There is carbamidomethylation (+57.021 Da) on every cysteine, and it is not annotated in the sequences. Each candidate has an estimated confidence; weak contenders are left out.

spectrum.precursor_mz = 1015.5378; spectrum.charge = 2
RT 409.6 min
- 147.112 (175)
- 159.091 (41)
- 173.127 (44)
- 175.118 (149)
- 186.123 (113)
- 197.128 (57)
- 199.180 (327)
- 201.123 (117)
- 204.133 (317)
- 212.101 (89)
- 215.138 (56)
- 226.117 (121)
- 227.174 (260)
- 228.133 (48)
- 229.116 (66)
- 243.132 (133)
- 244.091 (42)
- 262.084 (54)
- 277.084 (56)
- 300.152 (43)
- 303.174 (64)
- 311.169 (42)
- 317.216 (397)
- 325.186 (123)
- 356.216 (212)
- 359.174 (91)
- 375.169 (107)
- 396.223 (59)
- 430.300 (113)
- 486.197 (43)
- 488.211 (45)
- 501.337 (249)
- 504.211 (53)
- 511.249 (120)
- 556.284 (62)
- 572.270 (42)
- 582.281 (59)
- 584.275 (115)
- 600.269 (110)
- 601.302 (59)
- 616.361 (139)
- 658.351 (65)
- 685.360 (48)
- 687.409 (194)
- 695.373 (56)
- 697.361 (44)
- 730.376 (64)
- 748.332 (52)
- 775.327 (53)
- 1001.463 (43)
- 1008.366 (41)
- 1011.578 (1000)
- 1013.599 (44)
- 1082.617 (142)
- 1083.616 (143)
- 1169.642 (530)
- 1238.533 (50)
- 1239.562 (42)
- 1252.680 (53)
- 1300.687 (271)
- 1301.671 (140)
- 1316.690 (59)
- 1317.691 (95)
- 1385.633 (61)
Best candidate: LLEM[Oxidation]NLMSAPQVADAILGK
Assignment confidence: likely
Also possible: LLEMNLM[Oxidation]SAPQVADAILGK (long shot)
Localization is not certain.
Protein match: Clathrin heavy chain (TRIADDRAFT_51044, B3SAN9)
Location: 586-604
Interpreted peaks (best match): 147.11 y1; 204.13 y2; 317.22 y3; 430.30 y4; 501.34 y5; 616.36 y6; 1011.58 y10; 1082.62 y11; 1169.64 y12; 1300.69 y13; 227.17 b2; 356.22 b3; 730.38 b6; 186.12 y2-H2O; 600.27 b5-NH3; 199.18 a2; 215.14 int. LE-CO; 226.12 int. PQ; 228.13 int. NL; 243.13 int. LE; 262.08 int. M[Oxidation]N; 277.08 int. EM[Oxidation]; 300.15 int. DAI; 325.19 int. PQV; 359.17 int. NLM; 375.17 int. M[Oxidation]NL; 396.22 int. APQV; 504.21 int. LEM[Oxidation]N; 511.25 int. PQVAD; 1083.62 y11 M+1

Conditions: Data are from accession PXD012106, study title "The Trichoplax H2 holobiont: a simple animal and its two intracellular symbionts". The material is from Trichoplax sp. H2. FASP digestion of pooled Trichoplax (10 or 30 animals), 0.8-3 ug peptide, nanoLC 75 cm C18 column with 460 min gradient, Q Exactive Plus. Sample details: material: whole animals. Digestion was done with trypsin. Fragmentation | HCD.